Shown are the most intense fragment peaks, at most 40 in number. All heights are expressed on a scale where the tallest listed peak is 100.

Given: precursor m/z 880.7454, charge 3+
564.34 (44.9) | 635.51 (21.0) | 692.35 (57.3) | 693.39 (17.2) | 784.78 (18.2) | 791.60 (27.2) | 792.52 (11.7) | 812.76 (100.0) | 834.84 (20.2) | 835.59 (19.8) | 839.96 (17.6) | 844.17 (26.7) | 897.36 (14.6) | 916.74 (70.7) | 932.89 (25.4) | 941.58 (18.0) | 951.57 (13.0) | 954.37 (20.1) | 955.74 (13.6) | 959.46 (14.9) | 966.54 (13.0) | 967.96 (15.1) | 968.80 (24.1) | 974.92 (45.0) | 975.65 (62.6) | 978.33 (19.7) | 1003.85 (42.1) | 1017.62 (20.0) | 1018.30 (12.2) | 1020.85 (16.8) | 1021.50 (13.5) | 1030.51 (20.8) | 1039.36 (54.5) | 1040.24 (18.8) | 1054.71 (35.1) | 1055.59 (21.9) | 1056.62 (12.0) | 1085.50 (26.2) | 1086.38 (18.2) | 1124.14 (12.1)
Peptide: AAEGDGEIGDEIELSVTYVGAPEYR
Certainty: 90%
Formula: C114H174N28O44; Calculated mass: 2639.2239 Da; Matched intensity: 42%; Backbone bonds with an ion: 5 of 24; Species: Haloferax volcanii; Measured neutral mass: 2639.214 Da; Residues whose order the peaks leave open: A1-T17, P22-R25
Fragment ions:
ion	m/z
b18-18^2	916.74
y6	692.35
b21^2	1039.36
b19^2	974.92
y4	564.34
b20^2	1003.85
y7	791.60
b17^2	844.17
y5	635.51
y8	954.37
y6 isotope	693.39
b10-18	897.36
y7 isotope	792.52

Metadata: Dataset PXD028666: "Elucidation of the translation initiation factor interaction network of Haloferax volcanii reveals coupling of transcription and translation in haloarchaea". Sampled organism(s): Haloferax volcanii. Proteolytic enzyme: trypsin. Acquisition: CID on LTQ Orbitrap Velos. Fragment m/z values are accurate only to about 0.5.